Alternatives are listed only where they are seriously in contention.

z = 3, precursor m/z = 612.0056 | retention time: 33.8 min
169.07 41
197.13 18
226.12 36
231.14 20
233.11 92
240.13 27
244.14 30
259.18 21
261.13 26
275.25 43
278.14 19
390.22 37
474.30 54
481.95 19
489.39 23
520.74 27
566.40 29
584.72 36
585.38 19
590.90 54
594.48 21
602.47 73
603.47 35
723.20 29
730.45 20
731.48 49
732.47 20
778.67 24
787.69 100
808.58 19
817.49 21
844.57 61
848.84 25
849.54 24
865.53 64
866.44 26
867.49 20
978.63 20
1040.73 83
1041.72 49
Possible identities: {"M[Oxidation]IEFEKPVIEIVDKK": "99%"}
Mods: oxidation on M1
Molecular formula: C84H140N18O25S
Calculated monoisotopic mass: 1832.9958 Da
Mass error: -0.4 ppm
Explained intensity: 55%
Backbone bonds with an ion: 7 of 14
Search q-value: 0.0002
Observed mass: 1832.995 Da
Stretches of unproven order: M1-I2, E3-E5, P7-I9, V12-D13
Assigned peaks: 233.11 = a2, 261.13 = b2, 275.25 = y2, 390.22 = b3 or y3, 489.39 = y4, 520.74 = y9++, 584.72 = y10++, 602.47 = y5, 603.47 = y5 M+1, 723.20 = y12++ or b12++, 731.48 = y6, 732.47 = y6 M+1, 778.67 = y13-H2O++, 787.69 = y13++, 844.57 = y7 or b14++, 1040.73 = y9, 1041.72 = y9 M+1

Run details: Recorded for this sample: organism: enrichment culture (Acetobacterium wieringae and Comamonas sp.); material: cells; medium: H2/bicarbonate minimal medium; treatment: isoprene; time: 10 days. Digest: trypsin. The measurements used Orbitrap Fusion Lumos as the mass spectrometer and HCD for fragmentation. Fragment masses are of low resolution, good to about 0.5 m/z.